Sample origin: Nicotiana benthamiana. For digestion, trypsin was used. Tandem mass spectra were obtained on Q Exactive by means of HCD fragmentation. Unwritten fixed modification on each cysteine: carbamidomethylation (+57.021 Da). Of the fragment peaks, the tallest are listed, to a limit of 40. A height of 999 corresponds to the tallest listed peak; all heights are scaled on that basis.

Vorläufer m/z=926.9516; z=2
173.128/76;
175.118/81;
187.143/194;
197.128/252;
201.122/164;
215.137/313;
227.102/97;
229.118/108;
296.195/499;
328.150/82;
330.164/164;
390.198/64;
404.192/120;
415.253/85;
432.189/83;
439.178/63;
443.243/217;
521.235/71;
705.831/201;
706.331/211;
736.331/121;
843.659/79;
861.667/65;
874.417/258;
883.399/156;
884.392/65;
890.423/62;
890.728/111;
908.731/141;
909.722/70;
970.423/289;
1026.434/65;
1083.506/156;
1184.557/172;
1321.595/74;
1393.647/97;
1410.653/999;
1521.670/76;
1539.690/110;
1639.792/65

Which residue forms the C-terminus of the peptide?
K, lysine.

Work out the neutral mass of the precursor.
1851.889 Da, obtained as 2 × (m/z − 1.00728).

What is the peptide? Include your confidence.
ITVEPETLSFSQMNEK
Confidence: 99%
Runners-up: none close

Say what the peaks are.
  390.198 y3
  521.235 y4
  736.331 y6
  883.399 y7
  970.423 y8
  1083.506 y9
  1184.557 y10
  1410.653 y12
  705.831 y12^2
  1539.690 y13
  215.137 b2
  443.243 b4
  1521.670 y13-H2O
  197.128 b2-H2O
  296.195 b3-H2O
  187.143 a2
  415.253 a4
  173.128 int TV-CO
  201.122 int TV
  227.102 int EP
  229.118 int VE
  328.150 int PET
  330.164 int TVE
  706.331 y12^2+i

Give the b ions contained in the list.
b2 and b4.

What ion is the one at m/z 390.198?
m/z 390.198, ion y3, the last 3 residues (NEK), charge 1+.